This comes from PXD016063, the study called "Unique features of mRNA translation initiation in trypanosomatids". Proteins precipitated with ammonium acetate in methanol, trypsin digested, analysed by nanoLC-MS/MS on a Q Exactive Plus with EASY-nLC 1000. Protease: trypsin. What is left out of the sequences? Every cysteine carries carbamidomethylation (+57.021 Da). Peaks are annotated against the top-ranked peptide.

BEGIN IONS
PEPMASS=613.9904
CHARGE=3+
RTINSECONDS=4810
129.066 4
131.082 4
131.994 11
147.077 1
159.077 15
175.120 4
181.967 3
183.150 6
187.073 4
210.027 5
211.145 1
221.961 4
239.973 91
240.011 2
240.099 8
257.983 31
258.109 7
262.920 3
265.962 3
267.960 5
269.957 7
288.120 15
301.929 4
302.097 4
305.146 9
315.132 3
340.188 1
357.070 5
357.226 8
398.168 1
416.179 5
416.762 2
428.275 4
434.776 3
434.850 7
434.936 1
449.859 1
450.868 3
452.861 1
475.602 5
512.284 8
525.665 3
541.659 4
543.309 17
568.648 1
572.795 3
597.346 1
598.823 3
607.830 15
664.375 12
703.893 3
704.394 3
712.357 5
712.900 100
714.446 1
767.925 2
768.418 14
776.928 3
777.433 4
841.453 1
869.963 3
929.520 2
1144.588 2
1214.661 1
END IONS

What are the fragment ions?
175.120: y1
428.275: y3
357.226: y6++
929.520: y8
543.309: y10++
1214.661: y11
607.830: y11++
664.375: y12++
712.900: y13++
776.928: y14++
841.453: y15++
869.963: y16++
159.077: b2
288.120: b3
416.179: b4
597.346: y5-NH3
598.823: y11-H2O++
703.893: y13-H2O++
767.925: y14-H2O++
768.418: y14-NH3++
398.168: b4-H2O
131.082: a2
183.150: internal PI-CO
187.073: internal GE
211.145: internal PI
240.099: internal EQ-H2O
258.109: internal EQ
315.132: internal GEQ
340.188: internal PIE
704.394: y13-H2O++ isotope
777.433: y14++ isotope

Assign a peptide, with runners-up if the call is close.
TGEQPIEGVTDVSVPRR [99%]

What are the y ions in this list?
y1, y3, y6, y8, y10, y11, y12, y13, y14, y15 and y16.